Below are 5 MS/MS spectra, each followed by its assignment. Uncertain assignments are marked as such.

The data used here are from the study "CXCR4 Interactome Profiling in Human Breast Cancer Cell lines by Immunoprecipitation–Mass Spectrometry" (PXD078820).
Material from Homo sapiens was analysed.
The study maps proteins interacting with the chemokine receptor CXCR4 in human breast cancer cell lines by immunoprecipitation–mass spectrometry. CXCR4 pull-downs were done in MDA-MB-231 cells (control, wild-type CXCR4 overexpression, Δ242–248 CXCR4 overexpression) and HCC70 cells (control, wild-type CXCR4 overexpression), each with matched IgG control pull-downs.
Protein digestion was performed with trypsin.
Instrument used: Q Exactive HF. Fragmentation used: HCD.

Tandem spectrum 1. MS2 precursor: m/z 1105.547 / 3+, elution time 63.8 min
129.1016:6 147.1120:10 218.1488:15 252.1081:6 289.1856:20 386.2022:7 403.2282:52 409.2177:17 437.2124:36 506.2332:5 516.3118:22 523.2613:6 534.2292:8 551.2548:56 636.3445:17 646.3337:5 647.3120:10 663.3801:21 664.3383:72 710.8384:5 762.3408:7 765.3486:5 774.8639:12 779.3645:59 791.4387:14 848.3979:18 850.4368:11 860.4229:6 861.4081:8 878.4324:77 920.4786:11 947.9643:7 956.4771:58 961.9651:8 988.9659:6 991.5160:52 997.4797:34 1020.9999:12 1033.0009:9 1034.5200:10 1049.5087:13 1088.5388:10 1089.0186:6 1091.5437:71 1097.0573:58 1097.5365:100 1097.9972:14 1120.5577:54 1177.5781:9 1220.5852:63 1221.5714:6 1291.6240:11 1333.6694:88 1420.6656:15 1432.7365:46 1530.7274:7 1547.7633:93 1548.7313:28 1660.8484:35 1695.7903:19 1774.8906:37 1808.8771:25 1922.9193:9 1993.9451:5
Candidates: {"MAQQAADKYLYVDKNFINNP[+15.9949]LAQADWAAK picked at isotope +1": "long shot", "MAQQAADKYLYVDKNFINNPLAQADW[+15.9949]AAK picked at isotope +1": "long shot", "M[+15.9949]AQQAADKYLYVDKNFINNPLAQADWAAK picked at isotope +1": "long shot"}
The fragments leave the site open.
Annotation for the first candidate: 147.1120 -> y(1) | 218.1488 -> y(2) | 289.1856 -> y(3) | 860.4229 -> y(8) | 1097.5365 -> y(19) 2+ | 1548.7313 -> b(27) 2+ | 129.1016 -> y(1)-H2O | 956.4771 -> y(9)-NH3 | 1088.5388 -> y(19)-H2O 2+ | 1547.7633 -> y(27)-NH3 2+ | 861.4081 -> b(15)-H2O 2+ | 386.2022 -> int. AADK

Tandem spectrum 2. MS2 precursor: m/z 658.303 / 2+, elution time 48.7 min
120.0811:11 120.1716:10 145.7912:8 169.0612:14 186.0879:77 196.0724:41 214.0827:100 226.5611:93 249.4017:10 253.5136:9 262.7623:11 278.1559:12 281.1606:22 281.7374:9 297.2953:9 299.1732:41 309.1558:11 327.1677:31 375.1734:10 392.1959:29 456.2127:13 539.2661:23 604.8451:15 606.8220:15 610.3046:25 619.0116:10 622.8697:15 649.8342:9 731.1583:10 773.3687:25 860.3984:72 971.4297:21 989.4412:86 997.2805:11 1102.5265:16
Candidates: {"[+27.9949]-NALESYAFNMK": "very likely"}
Annotation: 278.1559 -> y(2) | 392.1959 -> y(3) | 539.2661 -> y(4) | 610.3046 -> y(5) | 773.3687 -> y(6) | 860.3984 -> y(7) | 989.4412 -> y(8) | 1102.5265 -> y(9) | 214.0827 -> b(2) | 327.1677 -> b(3) | 456.2127 -> b(4) | 375.1734 -> y(3)-NH3 | 971.4297 -> y(8)-H2O | 196.0724 -> b(2)-H2O | 309.1558 -> b(3)-H2O | 186.0879 -> a(2) | 299.1732 -> a(3) | 120.0811 -> imm. F

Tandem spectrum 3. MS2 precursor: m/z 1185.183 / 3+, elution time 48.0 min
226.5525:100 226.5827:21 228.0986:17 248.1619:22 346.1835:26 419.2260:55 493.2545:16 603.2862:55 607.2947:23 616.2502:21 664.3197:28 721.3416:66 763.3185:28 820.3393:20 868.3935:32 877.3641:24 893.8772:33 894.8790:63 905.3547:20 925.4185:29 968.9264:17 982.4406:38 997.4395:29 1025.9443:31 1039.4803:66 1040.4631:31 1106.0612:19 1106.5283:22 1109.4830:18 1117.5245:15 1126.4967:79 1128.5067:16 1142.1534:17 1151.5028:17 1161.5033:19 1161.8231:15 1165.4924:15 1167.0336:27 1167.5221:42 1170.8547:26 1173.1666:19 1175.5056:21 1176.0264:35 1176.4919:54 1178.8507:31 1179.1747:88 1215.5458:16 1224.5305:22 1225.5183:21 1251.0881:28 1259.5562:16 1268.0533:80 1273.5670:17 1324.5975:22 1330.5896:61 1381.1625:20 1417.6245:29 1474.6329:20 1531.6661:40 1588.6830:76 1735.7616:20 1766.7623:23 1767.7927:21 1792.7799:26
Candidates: {"MSTEAQRVDDSPSTSGGSSDGDQRESVQQEPER picked at isotope +1": "long shot"}
Annotation: 1167.0336 -> y(22) 2+ | 1268.0533 -> y(24) 2+ | 1109.4830 -> y(21)-H2O 2+ | 1259.5562 -> y(24)-NH3 2+ | 1178.8507 -> prec-H2O 3+ | 1179.1747 -> prec-NH3 3+

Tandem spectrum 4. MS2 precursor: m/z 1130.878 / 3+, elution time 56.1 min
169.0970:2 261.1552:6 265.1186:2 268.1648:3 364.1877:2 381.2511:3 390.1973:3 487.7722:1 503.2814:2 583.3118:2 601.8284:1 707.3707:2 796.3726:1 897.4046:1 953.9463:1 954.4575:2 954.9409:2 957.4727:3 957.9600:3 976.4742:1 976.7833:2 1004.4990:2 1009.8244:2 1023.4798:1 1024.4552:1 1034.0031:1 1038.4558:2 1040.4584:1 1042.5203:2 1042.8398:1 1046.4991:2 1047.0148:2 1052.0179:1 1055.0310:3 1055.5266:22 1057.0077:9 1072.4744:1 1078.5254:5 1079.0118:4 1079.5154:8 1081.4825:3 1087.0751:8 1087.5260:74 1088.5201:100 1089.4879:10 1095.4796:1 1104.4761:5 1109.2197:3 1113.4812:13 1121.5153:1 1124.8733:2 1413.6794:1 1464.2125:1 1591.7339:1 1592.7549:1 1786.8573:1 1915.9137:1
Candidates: {"TYVVTGNM[+15.9949]GSNDKVGDFVATDLDTGRPSTTVR picked at isotope +1": "toss-up"}
Annotation: 487.7722 -> y(9) 2+ | 601.8284 -> y(11) 2+ | 1413.6794 -> y(27) 2+ | 1464.2125 -> y(28) 2+ | 265.1186 -> b(2) | 364.1877 -> b(3) | 1109.2197 -> prec-CH4SO 3+ | 1124.8733 -> prec-NH3 3+

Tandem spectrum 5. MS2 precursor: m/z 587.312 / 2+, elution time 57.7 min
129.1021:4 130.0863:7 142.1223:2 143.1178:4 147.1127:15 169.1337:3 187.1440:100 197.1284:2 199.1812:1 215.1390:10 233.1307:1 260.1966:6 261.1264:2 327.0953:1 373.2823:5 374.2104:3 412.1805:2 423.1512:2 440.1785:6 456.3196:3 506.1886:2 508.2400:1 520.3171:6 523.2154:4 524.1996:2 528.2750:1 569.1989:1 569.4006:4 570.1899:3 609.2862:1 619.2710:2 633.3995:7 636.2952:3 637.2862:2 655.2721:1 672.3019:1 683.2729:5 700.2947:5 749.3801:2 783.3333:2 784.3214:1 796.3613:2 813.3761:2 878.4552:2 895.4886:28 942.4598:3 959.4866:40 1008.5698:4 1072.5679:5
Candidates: {"TLNN[-17.0265]DIM[+15.9949]LIK": "long shot", "TLN[-17.0265]NDIM[+15.9949]LIK": "long shot"}
The fragments leave the site open.
Annotation for the first candidate: 147.1127 -> y(1) | 260.1966 -> y(2) | 373.2823 -> y(3) | 520.3171 -> y(4) | 633.3995 -> y(5) | 959.4866 -> y(8) | 1072.5679 -> y(9) | 215.1390 -> b(2) | 129.1021 -> y(1)-H2O | 130.0863 -> y(1)-NH3 | 456.3196 -> y(4)-CH4SO | 569.4006 -> y(5)-CH4SO | 895.4886 -> y(8)-CH4SO | 942.4598 -> y(8)-NH3 | 1008.5698 -> y(9)-CH4SO | 528.2750 -> y(9)-NH3 2+ | 197.1284 -> b(2)-H2O | 523.2154 -> b(5)-H2O | 524.1996 -> b(5)-NH3 | 636.2952 -> b(6)-H2O | 637.2862 -> b(6)-NH3 | 783.3333 -> b(7)-H2O | 784.3214 -> b(7)-NH3 | 187.1440 -> a(2) | 233.1307 -> int. IM[+15.9949]-CO | 261.1264 -> int. IM[+15.9949] | 327.0953 -> int. NN[-17.0265]D | 374.2104 -> int. IM[+15.9949]L | 440.1785 -> int. LNN[-17.0265]D